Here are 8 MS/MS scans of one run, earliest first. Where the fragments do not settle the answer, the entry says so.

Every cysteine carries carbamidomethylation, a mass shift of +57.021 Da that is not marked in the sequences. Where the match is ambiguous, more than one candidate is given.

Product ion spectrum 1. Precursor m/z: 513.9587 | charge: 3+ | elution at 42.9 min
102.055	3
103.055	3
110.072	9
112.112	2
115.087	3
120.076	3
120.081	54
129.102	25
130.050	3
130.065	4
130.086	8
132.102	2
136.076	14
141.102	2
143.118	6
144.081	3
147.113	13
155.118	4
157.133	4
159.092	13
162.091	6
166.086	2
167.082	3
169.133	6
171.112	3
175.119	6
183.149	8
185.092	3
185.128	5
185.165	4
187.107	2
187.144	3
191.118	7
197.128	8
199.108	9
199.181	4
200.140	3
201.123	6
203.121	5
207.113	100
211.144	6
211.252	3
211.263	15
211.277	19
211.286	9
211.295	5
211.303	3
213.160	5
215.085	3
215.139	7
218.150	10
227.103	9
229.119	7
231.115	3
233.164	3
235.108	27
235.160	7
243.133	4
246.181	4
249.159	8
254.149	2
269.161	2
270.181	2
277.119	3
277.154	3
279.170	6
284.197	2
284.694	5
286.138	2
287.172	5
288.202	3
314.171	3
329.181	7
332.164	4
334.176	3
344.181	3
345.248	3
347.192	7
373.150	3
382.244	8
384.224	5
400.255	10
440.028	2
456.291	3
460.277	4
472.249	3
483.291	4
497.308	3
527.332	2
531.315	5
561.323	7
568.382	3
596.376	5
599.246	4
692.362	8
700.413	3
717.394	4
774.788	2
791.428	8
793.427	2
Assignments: 147.113 y1; 246.181 y2; 345.248 y3; 460.277 y4; 531.315 y5; 717.394 y6; 472.249 y8²⁺; 287.172 b3; 400.255 b4; 497.308 b5; 249.159 b5²⁺; 596.376 b6; 129.102 y1-H2O; 130.086 y1-NH3; 269.161 b3-H2O; 382.244 b4-H2O; 568.382 a6; 102.055 immonium E; 159.092 immonium W
Assignment: TGKLPVPEWADVVK at M+1, 0.90

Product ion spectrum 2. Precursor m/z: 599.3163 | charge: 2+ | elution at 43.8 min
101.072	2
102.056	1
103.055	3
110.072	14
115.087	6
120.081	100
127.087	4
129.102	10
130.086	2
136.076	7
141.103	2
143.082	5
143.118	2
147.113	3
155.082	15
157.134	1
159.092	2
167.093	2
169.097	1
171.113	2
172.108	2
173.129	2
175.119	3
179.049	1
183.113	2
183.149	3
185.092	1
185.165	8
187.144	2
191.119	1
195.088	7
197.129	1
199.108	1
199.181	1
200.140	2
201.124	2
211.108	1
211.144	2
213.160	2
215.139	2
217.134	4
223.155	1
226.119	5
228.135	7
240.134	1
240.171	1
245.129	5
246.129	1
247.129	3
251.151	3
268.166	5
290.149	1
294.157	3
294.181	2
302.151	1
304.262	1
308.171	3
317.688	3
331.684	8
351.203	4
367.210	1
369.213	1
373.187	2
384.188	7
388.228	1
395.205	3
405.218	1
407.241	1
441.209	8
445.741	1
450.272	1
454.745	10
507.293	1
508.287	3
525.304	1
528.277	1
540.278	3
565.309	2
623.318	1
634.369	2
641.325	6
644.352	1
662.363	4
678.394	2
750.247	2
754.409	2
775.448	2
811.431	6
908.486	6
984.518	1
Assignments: 247.129 y2; 384.188 y3; 441.209 y4; 540.278 y5; 641.325 y6; 754.409 y7; 811.431 y8; 908.486 y9; 454.745 y9²⁺; 528.277 y10²⁺; 143.082 b2; 290.149 b3; 623.318 y6-H2O; 445.741 y9-H2O²⁺; 115.087 a2; 127.087 internal PG-CO; 143.118 internal GL-CO; 155.082 internal PG; 167.093 internal GH-CO; 171.113 internal GL; 173.129 internal TV-CO; 183.113 internal TV-H2O; 187.144 internal LT-CO; 195.088 internal GH; 197.129 internal LT-H2O; 201.124 internal TV; 215.139 internal LT; 217.134 internal FP-CO; 223.155 internal HL-CO; 245.129 internal FP; 251.151 internal HL; 268.166 internal PGL; 294.157 internal VGH; 302.151 internal FPG; 308.171 internal GHL; 369.213 internal PGLT; 373.187 internal AFPG; 395.205 internal TVGH; 407.241 internal VGHL; 525.304 internal PGLTVG; 110.072 immonium H; 120.081 immonium F
Assignment: AAFPGLTVGHLD, 0.99

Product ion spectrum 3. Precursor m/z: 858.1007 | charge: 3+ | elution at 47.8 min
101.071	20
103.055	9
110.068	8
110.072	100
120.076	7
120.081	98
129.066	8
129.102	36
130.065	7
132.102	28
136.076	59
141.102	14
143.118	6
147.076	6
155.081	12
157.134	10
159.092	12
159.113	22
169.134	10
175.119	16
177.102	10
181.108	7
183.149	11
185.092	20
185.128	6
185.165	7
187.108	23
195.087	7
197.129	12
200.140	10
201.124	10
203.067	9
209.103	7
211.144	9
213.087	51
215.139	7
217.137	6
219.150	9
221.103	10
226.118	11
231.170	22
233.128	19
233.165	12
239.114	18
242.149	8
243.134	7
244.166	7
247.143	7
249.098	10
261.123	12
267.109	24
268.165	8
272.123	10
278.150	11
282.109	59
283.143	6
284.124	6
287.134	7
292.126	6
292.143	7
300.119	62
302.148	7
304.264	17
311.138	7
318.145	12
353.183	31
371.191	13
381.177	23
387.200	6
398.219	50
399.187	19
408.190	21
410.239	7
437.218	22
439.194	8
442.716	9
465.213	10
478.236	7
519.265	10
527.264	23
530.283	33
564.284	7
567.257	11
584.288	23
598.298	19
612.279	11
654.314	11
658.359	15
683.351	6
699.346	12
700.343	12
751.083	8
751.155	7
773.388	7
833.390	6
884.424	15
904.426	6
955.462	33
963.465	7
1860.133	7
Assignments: 132.102 y1; 231.170 y2; 530.283 y5; 398.219 b3; 527.264 b4; 598.298 b5; 699.346 b6; 884.424 b8; 442.716 b8²⁺; 955.462 b9; 478.236 b9²⁺; 963.465 b18-H2O²⁺; 233.165 a2; 242.149 internal LAG; 282.109 internal PDS-H2O; 287.134 internal TGQ; 300.119 internal PDS; 399.187 internal VPDS; 439.194 internal FYQ; 101.071 immonium Q; 110.072 immonium H; 120.081 immonium F; 136.076 immonium Y
Assignment: FIHEATGQALAGFYQAHTVPDSVI, 0.90

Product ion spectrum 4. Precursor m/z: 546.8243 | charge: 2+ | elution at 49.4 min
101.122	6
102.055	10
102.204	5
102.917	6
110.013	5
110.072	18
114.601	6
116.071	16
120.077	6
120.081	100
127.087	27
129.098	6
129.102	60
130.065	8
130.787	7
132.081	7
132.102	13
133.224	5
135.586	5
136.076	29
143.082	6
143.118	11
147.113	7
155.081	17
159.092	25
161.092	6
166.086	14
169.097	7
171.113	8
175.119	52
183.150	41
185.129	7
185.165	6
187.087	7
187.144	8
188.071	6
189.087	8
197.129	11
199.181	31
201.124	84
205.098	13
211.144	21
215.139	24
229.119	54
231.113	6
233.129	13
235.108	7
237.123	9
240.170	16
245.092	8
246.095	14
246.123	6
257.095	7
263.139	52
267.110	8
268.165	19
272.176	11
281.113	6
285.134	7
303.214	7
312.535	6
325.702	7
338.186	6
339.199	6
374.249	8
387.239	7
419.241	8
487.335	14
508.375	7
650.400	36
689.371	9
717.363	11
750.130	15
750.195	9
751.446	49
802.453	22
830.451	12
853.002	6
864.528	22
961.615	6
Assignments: 175.119 y1; 303.214 y2; 374.249 y3; 487.335 y4; 650.400 y5; 325.702 y5²⁺; 751.446 y6; 864.528 y7; 229.119 b2; 201.124 a2; 136.076 immonium Y
Assignment: DLLTYIAKR, 0.99

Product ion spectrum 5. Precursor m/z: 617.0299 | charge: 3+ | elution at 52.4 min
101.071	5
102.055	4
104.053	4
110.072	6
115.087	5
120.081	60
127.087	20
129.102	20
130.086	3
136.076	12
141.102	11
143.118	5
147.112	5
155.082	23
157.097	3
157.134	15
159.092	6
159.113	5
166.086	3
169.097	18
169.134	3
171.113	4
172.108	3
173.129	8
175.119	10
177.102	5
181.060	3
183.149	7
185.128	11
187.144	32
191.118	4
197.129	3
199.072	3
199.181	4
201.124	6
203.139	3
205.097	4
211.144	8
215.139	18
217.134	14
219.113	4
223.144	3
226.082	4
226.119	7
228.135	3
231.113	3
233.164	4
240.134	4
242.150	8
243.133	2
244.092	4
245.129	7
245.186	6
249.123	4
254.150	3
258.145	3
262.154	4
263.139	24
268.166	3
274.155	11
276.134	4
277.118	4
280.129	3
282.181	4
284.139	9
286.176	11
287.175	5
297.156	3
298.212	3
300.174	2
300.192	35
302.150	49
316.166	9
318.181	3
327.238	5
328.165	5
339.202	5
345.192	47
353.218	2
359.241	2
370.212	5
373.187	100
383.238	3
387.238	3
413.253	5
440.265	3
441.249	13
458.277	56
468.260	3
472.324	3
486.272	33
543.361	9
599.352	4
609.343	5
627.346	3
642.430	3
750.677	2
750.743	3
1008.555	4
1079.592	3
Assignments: 175.119 y1; 262.154 y2; 609.343 y5; 1008.555 y10; 1079.592 y11; 215.139 b2; 286.176 b3; 245.129 y2-NH3; 197.129 b2-H2O; 268.166 b3-H2O; 187.144 a2; 110.072 immonium H
Assignment: TLAILASVAGGALTPHLSR at M+1, 0.35; alternatively another sequence or form, 0.65

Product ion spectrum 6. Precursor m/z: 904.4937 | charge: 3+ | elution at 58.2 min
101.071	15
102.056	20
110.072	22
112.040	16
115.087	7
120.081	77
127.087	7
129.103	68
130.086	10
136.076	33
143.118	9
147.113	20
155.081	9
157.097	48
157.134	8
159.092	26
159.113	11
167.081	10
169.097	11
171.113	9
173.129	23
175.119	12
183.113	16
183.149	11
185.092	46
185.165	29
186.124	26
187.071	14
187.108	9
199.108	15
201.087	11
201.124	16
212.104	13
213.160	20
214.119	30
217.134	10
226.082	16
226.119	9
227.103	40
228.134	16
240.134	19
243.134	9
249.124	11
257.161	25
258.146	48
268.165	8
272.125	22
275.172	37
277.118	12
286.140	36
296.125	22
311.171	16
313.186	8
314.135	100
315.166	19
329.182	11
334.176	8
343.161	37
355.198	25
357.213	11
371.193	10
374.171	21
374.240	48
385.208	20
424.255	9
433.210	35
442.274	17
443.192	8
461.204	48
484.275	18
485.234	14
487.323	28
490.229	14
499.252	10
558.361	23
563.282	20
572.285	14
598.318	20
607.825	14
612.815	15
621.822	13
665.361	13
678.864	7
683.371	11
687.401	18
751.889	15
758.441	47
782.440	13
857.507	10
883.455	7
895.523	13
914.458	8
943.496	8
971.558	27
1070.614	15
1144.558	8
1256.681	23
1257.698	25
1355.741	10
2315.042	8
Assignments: 147.113 y1; 275.172 y2; 374.240 y3; 487.323 y4; 558.361 y5; 687.401 y6; 758.441 y7; 857.507 y8; 971.558 y9; 1070.614 y10; 1256.681 y12; 185.092 b2; 314.135 b3; 461.204 b4; 914.458 b8; 572.285 b11²⁺; 621.822 b12²⁺; 129.103 y1-H2O; 130.086 y1-NH3; 257.161 y2-H2O; 258.146 y2-NH3; 357.213 y3-NH3; 167.081 b2-H2O; 296.125 b3-H2O; 443.192 b4-H2O; 563.282 b11-H2O²⁺; 612.815 b12-H2O²⁺; 157.097 a2; 286.140 a3; 433.210 a4; 1355.741 prec²⁺; 143.118 internal VA-CO; 171.113 internal VA; 173.129 internal TV-CO; 183.113 internal TV-H2O; 185.165 internal VL-CO; 186.124 internal VN-CO; 187.071 internal GE; 199.108 internal PE-CO; 201.087 internal AE; 201.124 internal TV; 213.160 internal VL; 214.119 internal VN; 227.103 internal PE; 228.134 internal VQ; 249.124 internal EF-CO; 272.125 internal AEA; 277.118 internal EF; 313.186 internal VNV; 329.182 internal VGAT; 343.161 internal EVN; 355.198 internal PEK; 371.193 internal VAEA; 374.171 internal PEF; 385.208 internal VGEV; 101.071 immonium Q; 102.056 immonium E; 120.081 immonium F
Assignment: SPEFPEKVGATVLVGEVNVAEALVQK at M+1, 0.99

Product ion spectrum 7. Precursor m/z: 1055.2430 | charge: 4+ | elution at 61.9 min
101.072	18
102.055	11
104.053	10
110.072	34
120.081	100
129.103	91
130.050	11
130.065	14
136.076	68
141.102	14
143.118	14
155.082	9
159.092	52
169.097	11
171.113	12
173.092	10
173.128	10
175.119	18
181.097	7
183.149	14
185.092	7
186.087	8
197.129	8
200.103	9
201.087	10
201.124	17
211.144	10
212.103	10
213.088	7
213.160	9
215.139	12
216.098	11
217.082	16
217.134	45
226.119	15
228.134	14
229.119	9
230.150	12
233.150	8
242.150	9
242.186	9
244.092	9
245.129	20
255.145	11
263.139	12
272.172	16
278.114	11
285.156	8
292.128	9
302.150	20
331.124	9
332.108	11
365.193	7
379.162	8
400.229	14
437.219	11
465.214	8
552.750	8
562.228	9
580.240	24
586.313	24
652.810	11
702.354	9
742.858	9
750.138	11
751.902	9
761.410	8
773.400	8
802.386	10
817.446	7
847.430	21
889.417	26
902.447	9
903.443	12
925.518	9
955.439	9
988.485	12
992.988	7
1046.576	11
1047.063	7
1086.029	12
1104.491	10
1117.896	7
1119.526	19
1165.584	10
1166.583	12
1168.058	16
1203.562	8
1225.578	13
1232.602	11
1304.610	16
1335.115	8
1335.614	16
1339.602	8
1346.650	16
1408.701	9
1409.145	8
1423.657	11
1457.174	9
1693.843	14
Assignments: 175.119 y1; 272.172 y2; 400.229 y4; 586.313 y5; 802.386 y7; 889.417 y8; 988.485 y9; 1119.526 y10; 1232.602 y11; 1346.650 y12; 1693.843 y15; 847.430 y15²⁺; 992.988 y17²⁺; 1086.029 y18²⁺; 1335.115 y22²⁺; 1457.174 y24²⁺; 230.150 b2; 702.354 b6; 773.400 b7; 902.447 b8; 1104.491 b10; 552.750 b10²⁺; 1203.562 b11; 1304.610 b12; 652.810 b12²⁺; 255.145 y2-NH3; 141.102 internal AP-CO; 169.097 internal AP; 173.092 internal AE-CO; 173.128 internal VT-CO; 183.149 internal PL-CO; 200.103 internal QA; 201.087 internal AE; 201.124 internal VT; 211.144 internal PL; 217.082 internal ES; 217.134 internal PF-CO; 226.119 internal QP; 228.134 internal NI; 245.129 internal PF; 292.128 internal YQ; 302.150 internal PFG; 332.108 internal ESD; 365.193 internal LHN; 465.214 internal PFGY; 580.240 internal PFGYD; 101.072 immonium Q; 102.055 immonium E; 104.053 immonium M; 110.072 immonium H; 120.081 immonium F; 136.076 immonium Y; 159.092 immonium W; 903.443 b8 iso1; 1335.614 y22²⁺ iso1
Assignment: TKGTWQAESDVTPFGYDYWYQPLHNIMVSSEWGAPR at M+1, 0.99

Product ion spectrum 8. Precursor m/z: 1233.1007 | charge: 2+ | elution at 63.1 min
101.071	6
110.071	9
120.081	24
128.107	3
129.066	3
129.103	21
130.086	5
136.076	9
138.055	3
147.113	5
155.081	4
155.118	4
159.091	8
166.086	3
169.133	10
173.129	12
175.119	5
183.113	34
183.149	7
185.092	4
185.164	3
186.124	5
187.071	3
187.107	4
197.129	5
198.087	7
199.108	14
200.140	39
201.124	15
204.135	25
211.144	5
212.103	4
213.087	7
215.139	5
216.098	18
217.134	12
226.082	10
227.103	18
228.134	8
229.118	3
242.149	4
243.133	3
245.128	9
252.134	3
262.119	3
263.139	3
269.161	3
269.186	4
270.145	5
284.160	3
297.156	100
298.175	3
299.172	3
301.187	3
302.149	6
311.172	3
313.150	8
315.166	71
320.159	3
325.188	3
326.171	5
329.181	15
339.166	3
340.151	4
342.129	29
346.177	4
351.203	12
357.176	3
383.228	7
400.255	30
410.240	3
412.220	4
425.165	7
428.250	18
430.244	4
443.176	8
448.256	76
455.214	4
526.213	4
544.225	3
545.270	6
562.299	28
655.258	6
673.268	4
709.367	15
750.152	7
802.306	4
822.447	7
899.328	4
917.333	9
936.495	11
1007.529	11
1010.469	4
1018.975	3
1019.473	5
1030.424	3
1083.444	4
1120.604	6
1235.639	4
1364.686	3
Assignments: 147.113 y1; 204.135 y2; 351.203 y3; 448.256 y4; 562.299 y5; 709.367 y6; 822.447 y7; 936.495 y8; 1007.529 y9; 1120.604 y10; 1235.639 y11; 1364.686 y12; 1018.975 y18²⁺; 201.124 b2; 315.166 b3; 428.250 b4; 129.103 y1-H2O; 130.086 y1-NH3; 186.124 y2-H2O; 187.107 y2-NH3; 430.244 y4-H2O; 545.270 y5-NH3; 1010.469 y18-NH3²⁺; 183.113 b2-H2O; 297.156 b3-H2O; 410.240 b4-H2O; 173.129 a2; 400.255 a4; 183.149 internal LP-CO; 198.087 internal TN-H2O; 199.108 internal PE-CO; 200.140 internal NL-CO; 211.144 internal LP; 212.103 internal NP; 216.098 internal TN; 217.134 internal PF-CO; 227.103 internal PE; 228.134 internal NL; 229.118 internal DL; 245.128 internal PF; 262.119 internal FN; 299.172 internal LAN; 302.149 internal PFG; 311.172 internal TNL-H2O; 325.188 internal NLP; 329.181 internal TNL; 342.129 internal PED; 443.176 internal PEDT; 455.214 internal LPED; 544.225 internal PEDTT; 673.268 internal PEDTTE; 120.081 immonium F; 1019.473 y18²⁺ iso1
Assignment: VTNLPEDTTEEDLANLFNPFGK at M+1, 0.99

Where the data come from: The sample under study is from Macrostomum lignano. Recorded for this sample: strain: DV1. The peptides come from proteins digested with trypsin. Instrument: Q Exactive (fragmentation by HCD).